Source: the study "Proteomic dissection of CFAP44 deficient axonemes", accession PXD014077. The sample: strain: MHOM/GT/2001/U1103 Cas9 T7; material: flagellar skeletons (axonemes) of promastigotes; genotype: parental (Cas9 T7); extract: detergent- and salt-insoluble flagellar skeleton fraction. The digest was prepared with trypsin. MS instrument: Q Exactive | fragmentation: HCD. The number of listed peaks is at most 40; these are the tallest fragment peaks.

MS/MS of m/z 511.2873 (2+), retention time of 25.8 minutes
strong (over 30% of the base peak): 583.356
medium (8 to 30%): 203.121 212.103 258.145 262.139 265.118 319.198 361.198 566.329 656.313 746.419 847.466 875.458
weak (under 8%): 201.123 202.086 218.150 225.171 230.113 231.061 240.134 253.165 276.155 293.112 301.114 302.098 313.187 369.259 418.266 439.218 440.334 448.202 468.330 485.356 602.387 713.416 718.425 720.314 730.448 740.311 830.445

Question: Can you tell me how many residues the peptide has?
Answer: 8 residues long.

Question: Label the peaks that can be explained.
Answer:
y2 +EK	276.155
y3 +Y	439.218
b3 +RLV	369.259
b4 +V	468.330
b5 +D	583.356
b6 +Y	746.419
b7 +E	875.458
y2-H2O	258.145
b2-NH3	253.165
b5-NH3	566.329
a4	440.334
a6	718.425
a7	847.466
int. YE-CO	265.118
int. YE	293.112

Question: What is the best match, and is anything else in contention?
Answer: RLVVDYEK - 0.99

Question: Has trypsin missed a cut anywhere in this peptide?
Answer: The chain stayed uncut after R1, which makes 1.

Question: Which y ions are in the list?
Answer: y2 and y3.

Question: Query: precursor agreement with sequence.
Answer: Taking 511.2875 as the calculated m/z, the error equals -0.3 ppm.